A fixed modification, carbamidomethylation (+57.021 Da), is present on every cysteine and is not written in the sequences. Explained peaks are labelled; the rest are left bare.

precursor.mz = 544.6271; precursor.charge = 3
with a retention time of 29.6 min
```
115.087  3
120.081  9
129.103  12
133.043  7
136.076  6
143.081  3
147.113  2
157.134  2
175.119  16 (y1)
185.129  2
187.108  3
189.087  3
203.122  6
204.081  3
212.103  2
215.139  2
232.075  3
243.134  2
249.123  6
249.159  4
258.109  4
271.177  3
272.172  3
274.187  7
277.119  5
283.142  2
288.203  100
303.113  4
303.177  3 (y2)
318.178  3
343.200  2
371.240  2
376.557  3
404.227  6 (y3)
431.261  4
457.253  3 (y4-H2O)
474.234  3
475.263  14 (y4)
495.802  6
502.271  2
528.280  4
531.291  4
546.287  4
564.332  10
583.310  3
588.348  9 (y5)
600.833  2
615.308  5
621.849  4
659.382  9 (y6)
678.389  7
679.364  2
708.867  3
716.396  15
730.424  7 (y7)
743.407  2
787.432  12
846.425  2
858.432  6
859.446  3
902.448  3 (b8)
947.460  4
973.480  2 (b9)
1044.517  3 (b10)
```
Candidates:
  TKEIAETEAALATQR (prob. 98%)
Modifications: none; Formula: C68H118N20O26; Theoretical neutral mass: 1630.8526 Da; Precursor mass error: +4.2 ppm; Explained intensity: 18%; Bond coverage: 7 of 14; Organism: Frankia alni; Observed mass: 1630.859 Da

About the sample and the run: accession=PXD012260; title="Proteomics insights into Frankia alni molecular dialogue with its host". Organism of origin: Frankia alni ACN14a. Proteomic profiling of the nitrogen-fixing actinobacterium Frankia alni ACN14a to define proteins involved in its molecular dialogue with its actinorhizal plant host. Protein digestion was performed with trypsin. The instrument used was Q Exactive.